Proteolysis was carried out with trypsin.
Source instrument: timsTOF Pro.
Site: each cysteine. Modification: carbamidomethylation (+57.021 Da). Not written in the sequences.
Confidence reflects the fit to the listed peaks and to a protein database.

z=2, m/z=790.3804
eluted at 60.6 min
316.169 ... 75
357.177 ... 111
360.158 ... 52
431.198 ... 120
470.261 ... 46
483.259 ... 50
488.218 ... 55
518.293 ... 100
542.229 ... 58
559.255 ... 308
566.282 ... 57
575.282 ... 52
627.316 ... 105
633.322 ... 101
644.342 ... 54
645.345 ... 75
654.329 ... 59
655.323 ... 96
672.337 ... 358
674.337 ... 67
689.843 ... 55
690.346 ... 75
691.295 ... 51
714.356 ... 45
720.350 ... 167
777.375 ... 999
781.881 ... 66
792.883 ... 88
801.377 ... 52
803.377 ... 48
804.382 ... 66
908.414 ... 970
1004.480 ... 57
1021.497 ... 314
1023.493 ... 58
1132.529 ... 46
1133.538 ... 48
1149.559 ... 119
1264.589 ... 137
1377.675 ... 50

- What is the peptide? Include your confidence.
  AMLDQLMGSDNGVTK (confidence 0.99)

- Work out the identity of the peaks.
  * 777.38 = y8
* 908.41 = y9
* 672.34 = b6
* 1021.50 = y10
* 559.26 = b5
* 720.35 = y7
* 1264.59 = y12
* 431.20 = b4
* 1149.56 = y11
* 357.18 = int(LDQ)
* 633.32 = y6
* 518.29 = y5
* 316.17 = b3
* 654.33 = b6-H2O
* 542.23 = b5-NH3
* 566.28 = y11-H2O++
* 1004.48 = y10-NH3
* 488.22 = int(MLDQ)
* 644.34 = a6
* 575.28 = y11++
* 360.16 = int(MLD)
* 1377.68 = y13
* 803.38 = b7
* 1133.54 = y11-NH3 isotope
* 470.26 = int(LDQL)
* 1132.53 = y11-NH3